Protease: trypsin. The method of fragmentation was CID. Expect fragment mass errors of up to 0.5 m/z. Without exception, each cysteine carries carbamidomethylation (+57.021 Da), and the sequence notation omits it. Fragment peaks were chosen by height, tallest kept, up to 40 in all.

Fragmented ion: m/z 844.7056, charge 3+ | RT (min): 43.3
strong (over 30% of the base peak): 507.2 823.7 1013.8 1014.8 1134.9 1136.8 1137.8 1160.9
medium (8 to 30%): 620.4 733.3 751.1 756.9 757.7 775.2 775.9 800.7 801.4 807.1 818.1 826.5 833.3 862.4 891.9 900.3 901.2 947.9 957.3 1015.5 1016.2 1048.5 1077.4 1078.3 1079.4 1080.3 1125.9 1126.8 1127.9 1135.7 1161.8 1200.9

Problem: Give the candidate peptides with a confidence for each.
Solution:
* LM(ox)DGATEVKCSEFGEELIKNMD: probable

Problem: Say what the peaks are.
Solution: y20++ = 1136.8, b20++ = 1134.9, b18++ = 1013.8, y4 = 507.2, b21+++ = 800.7, b8 = 833.3, y19++ = 1079.4, b20+++ = 756.9, y5 = 620.4, b16++ or y15++ = 900.3, b17++ = 957.3, b19++ = 1077.4, y6 = 733.3, b17-H2O++ = 947.9, y9 = 1048.5, y7 = 862.4

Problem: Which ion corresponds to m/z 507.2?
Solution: Peak at m/z 507.2, assigned y4: the last 4 residues (KNMD), charge 1+.

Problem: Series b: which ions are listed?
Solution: b8, b17, b18, b19, b20 and b21.

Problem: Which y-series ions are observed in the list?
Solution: y4, y5, y6, y7, y9, y19 and y20.